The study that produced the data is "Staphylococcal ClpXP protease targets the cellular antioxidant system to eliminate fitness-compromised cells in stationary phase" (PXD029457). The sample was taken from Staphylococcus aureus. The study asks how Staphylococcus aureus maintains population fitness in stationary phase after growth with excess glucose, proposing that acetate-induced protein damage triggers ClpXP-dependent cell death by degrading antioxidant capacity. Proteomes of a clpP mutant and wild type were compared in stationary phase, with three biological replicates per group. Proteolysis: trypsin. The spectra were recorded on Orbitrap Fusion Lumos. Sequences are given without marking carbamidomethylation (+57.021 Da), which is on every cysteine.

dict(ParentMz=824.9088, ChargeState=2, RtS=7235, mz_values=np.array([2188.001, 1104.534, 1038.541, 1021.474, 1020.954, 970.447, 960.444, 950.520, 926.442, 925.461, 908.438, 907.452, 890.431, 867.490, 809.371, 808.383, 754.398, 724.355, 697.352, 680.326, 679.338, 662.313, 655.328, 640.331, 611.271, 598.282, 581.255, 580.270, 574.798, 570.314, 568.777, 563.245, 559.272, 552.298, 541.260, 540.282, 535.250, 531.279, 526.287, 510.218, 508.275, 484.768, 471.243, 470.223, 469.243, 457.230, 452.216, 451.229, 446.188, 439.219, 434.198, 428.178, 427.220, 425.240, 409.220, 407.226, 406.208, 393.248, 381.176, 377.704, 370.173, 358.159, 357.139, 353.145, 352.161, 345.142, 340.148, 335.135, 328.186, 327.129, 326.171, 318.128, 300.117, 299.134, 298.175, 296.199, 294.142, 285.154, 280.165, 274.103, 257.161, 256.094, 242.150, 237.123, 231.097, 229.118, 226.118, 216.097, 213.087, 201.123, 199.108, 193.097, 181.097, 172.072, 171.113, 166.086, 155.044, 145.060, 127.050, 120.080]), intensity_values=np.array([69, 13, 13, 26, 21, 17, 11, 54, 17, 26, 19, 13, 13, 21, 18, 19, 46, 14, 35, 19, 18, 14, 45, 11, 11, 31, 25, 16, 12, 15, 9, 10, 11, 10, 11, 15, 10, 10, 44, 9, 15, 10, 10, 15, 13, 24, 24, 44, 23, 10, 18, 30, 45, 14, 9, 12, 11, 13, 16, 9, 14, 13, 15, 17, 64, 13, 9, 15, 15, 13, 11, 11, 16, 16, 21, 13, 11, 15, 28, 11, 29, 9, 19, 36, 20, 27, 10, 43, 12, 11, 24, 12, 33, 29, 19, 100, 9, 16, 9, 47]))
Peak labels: 166.086 = y1 +F | 237.123 = y2 +A | 294.142 = y3 +G | 381.176 = y4 +S | 510.218 = y5 +E | 611.271 = y6 +T | 724.355 = y7 +L | 172.072 = b2 +GN | 370.173 = b4 +PT | 469.243 = b5 +V | 598.282 = b6 +E | 697.352 = b7 +V | 925.461 = b9 +EV | 1038.541 = b10 +L | 155.044 = b2-NH3 | 352.161 = b4-H2O | 353.145 = b4-NH3 | 451.229 = b5-H2O | 452.216 = b5-NH3 | 580.270 = b6-H2O | 581.255 = b6-NH3 | 679.338 = b7-H2O | 680.326 = b7-NH3 | 808.383 = b8-H2O | 809.371 = b8-NH3 | 907.452 = b9-H2O | 908.438 = b9-NH3 | 216.097 = int(SGA) | 256.094 = int(ESG-H2O) | 274.103 = int(ESG) | 280.165 = int(PTV-H2O) | 298.175 = int(PTV) | 300.117 = int(TES-H2O) | 318.128 = int(TES) | 328.186 = int(VEV) | 340.148 = int(EVE-H2O) | 345.142 = int(ESGA) | 358.159 = int(EVE) | 427.220 = int(PTVE) | 457.230 = int(VEVE) | 526.287 = int(PTVEV) | 655.328 = int(PTVEVE) | 120.080 = Imm-F
Best match: GNPTVEVEVLTESGAF (near certain)
Elemental formula: C72H113N17O27
Precursor error: +2.3 ppm
Bond coverage: 12 of 15
Peptide ends: one end was not made by the enzyme
Order taken from the database: G1-N2, P3-T4, E8-V9